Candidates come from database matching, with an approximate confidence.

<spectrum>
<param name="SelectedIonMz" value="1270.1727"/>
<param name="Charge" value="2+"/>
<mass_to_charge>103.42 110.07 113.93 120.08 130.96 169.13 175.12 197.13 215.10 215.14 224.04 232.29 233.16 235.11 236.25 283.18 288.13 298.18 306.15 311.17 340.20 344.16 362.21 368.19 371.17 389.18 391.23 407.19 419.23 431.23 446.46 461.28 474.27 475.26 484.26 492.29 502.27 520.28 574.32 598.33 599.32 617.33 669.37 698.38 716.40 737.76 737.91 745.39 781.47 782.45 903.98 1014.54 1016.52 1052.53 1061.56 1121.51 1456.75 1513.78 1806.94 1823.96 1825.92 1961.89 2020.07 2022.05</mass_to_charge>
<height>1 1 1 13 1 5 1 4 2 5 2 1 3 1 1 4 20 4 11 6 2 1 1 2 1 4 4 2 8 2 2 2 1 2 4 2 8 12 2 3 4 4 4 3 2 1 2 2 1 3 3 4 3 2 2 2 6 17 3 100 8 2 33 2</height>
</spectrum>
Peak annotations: 1823.96 (y18), 2020.07 (y20), 288.13 (b3-H2O), 1513.78 (y14), 120.08 (imm(F)), 520.28 (b5), 306.15 (b3), 419.23 (b4), 502.27 (b5-H2O), 311.17 (internal-VPGG), 1456.75 (y13), 215.14 (internal-IT), 169.13 (internal-PV-CO), 617.33 (b6), 599.32 (b6-H2O), 391.23 (a4), 669.37 (y6), 197.13 (internal-PV), 298.18 (internal-TPV), 1014.54 (y9), 698.38 (b7-H2O), 1806.94 (y18-NH3), 598.33 (y5), 782.45 (y7), 716.40 (b7), 492.29 (a5), 368.19 (internal-PGGVG), 461.28 (y4), 362.21 (internal-FIT), 235.11 (internal-SF), 110.07 (imm(H))
Candidate peptides:
  ASFITPVPGGVGPMTITMLAHNTVK, 0.99
Monoisotopic mass: 2538.3338 Da | Mass error: -1.2 ppm | Matched intensity: 81% | Backbone bonds with an ion: 12 of 24 | Order not shown by the fragments: A1-F3, P8-V11, P13-I16, T17-M18, N22-K25

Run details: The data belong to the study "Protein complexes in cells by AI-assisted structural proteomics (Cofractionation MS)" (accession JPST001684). The origin of the sample is Bacillus subtilis subsp. subtilis str. 168. enzyme=trypsin. Acquisition was done on Q Exactive.